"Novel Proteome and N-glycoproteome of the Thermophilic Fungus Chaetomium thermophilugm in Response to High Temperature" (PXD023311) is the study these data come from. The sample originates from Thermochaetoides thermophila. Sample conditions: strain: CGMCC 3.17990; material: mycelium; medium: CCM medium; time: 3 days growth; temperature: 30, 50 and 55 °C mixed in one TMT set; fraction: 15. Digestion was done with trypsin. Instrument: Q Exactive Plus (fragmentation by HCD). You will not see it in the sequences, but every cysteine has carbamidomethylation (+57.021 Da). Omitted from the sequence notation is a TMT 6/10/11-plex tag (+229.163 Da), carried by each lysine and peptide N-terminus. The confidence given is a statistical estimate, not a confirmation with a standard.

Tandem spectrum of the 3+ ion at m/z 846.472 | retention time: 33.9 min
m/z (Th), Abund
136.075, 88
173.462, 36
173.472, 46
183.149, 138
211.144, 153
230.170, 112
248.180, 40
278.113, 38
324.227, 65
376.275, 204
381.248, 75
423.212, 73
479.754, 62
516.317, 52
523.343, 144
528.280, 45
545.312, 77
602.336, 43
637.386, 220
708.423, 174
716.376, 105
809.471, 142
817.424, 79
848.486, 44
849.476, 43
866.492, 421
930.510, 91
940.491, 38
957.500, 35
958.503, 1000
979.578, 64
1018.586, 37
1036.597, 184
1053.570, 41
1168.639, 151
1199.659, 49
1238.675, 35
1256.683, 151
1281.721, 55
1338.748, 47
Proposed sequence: LSDGNEIPLLGYGLGTANFK
Match confidence: 99%
Elemental formula: C110[13C]8H187N25[15N]2O34
Calculated monoisotopic mass: 2536.3943 Da
Cleavages seen: 15 of 19
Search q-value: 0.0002
Protein match: Alpha-keto ester reductase-like protein (CTHT_0006030, G0RYA8)
Protein positions: 14-33
Species: Chaetomium thermophilum
Observed mass: 2536.394 Da
Order taken from the database: L1-D3, E6-I7, P8-L9
Fragment annotation: b7 958.503 | y6 866.492 | y3 637.386 | y1 376.275 | y8 1036.597 | y4 708.423 | internal IP 211.144 | y10 1256.683 | b9 1168.639 | y2 523.343 | y5 809.471 | internal IP-CO 183.149 | tag ion 230.170 | b5 716.376 | a7 930.510 | imm(Y) 136.075 | b3 545.312 | internal PLLG 381.248 | internal IPL 324.227 | y7 979.578 | b10 1281.721 | y9 1199.659 | b11 1338.748 | y6-H2O 848.486 | b4 602.336 | b7-H2O 940.491 | internal GYG 278.113 | y8-H2O 1018.586 | y10-H2O 1238.675